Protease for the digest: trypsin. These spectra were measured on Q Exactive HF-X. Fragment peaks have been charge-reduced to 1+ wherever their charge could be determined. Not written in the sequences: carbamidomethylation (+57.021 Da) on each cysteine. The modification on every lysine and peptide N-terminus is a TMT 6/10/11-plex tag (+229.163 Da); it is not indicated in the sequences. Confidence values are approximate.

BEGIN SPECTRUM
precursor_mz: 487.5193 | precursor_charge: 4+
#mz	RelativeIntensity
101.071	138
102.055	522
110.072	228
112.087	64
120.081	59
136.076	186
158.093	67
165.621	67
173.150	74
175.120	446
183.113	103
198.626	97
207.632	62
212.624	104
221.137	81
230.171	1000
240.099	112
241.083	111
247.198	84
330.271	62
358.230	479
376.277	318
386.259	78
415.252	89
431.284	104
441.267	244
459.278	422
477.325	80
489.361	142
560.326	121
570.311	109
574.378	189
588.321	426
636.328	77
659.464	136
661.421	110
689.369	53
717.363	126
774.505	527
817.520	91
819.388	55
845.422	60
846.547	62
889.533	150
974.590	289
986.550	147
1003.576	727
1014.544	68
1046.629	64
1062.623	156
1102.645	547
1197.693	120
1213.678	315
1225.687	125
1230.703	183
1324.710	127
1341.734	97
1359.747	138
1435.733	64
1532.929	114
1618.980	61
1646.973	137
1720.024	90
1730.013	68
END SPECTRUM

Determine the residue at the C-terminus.
R, arginine.

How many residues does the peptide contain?
The peptide is 12 residues long.

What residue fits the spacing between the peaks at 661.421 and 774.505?
Observed 113.084, residue mass 113.084, matched to leucine or isoleucine (L/I).

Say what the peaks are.
mz,ion
101.071,Q immonium
102.055,E immonium
112.087,R-NH3 immonium
158.093,y(1)-NH3
175.120,y(1)
230.171,tag ion
358.230,b(1)
431.284,a(2)
441.267,b(2)-H2O
459.278,b(2)
560.326,a(3)
570.311,b(3)-H2O
588.321,b(3)
661.421,y(3)
689.369,a(4)
717.363,b(4)
774.505,y(4)
845.422,b(5)
889.533,y(5)
986.550,y(6)-NH3
1003.576,y(6)
1102.645,y(7)
1213.678,y(8)-NH3
1230.703,y(8)
1341.734,y(9)-H2O
1359.747,y(9)

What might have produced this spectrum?
QTEEQVNDLKER, almost certain

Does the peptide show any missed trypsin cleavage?
1 missed, following K10.